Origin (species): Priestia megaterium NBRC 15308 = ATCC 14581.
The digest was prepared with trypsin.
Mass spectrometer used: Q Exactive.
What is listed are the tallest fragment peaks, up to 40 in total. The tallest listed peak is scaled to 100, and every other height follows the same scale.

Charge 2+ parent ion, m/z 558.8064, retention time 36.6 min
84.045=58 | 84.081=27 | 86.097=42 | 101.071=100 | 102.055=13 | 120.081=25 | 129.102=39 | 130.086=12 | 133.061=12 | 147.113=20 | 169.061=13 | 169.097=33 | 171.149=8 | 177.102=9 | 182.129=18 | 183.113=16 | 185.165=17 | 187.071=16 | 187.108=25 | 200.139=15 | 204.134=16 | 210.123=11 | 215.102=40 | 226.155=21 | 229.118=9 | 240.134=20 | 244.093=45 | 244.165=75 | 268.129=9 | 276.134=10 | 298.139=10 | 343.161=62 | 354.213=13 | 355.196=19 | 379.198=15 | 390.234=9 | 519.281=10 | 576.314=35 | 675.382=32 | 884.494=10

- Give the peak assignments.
  84.045 -> imm. Q-NH3, 84.081 -> imm. K-NH3, 101.071 -> imm. Q, 120.081 -> imm. F, 129.102 -> y1-H2O+, 130.086 -> y1-NH3+, 147.113 -> y1+, 187.108 -> a2+, 215.102 -> b2+, 226.155 -> y2-H2O+, 244.165 -> y2+, 343.161 -> b3+, 354.213 -> y3-H2O+, 355.196 -> y3-NH3+, 576.314 -> y5+, 675.382 -> y6+

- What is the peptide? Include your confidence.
  VDQVVGFQPK
Certainty: high, 99%
Also possible: none close

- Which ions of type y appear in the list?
  y1, y2, y5 and y6.

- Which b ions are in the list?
  b2 and b3.